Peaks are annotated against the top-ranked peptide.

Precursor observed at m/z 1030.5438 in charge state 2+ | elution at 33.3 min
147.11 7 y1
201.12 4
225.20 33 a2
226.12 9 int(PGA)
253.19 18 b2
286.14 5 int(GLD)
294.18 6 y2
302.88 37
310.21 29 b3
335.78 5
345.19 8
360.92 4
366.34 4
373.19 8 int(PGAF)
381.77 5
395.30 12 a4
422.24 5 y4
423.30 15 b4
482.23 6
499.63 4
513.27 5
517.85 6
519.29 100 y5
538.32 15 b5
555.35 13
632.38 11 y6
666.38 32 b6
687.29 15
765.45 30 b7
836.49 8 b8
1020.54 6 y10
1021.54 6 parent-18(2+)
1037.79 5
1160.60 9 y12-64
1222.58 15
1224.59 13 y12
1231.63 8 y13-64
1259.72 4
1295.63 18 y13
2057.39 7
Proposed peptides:
1. [+26.0157]-IIGLDQVAGM[+15.9949]SETALPGAFK: very likely
Theoretical neutral mass: 2059.0660 Da; Precursor mass error: +3.4 ppm; Backbone bonds with an ion: 13 of 19; Protein: Myosin-9 (Myh9, Q8VDD5); Protein positions: 618-637; Organism: Mus musculus; Residues whose order the peaks leave open: I1-I2, G9-M10, S11-A14, G17-A18

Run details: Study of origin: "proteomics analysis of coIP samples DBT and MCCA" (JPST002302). Sample origin: Mus musculus. Experimental condition: treatment: IgG control pull-down. The digest was prepared with trypsin. The spectra come from Q Exactive, and fragmentation was by HCD.